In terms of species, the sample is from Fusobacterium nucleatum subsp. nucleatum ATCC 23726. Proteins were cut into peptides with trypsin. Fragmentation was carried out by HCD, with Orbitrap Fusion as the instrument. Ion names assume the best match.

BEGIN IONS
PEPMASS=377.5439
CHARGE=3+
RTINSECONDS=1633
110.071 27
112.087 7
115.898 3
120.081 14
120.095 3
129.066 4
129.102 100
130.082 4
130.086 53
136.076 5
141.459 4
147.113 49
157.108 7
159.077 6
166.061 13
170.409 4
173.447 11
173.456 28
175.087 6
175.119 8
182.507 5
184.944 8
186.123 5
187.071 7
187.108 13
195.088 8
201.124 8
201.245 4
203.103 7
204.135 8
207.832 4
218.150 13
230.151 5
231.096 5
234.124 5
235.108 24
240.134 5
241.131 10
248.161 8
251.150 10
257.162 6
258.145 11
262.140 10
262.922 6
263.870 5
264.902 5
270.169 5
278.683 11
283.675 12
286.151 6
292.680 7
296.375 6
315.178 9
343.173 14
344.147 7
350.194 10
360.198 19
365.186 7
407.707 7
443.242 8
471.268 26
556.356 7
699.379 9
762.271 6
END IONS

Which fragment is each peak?
112.087 is imm. R-NH3 | 129.102 is y_1-H2O | 130.086 is y_1-NH3 | 147.113 is y_1 | 201.124 is y_2-NH3 | 218.150 is y_2 | 283.675 is b_5-H2O^2 | 286.151 is b_2 | 292.680 is b_5^2 | 315.178 is a_3 | 343.173 is b_3 | 344.147 is internal LDD | 350.194 is b_6^2 | 407.707 is b_7^2 | 471.268 is b_4 | 699.379 is b_6

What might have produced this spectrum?
REGKLDDVAK (confidence 99%)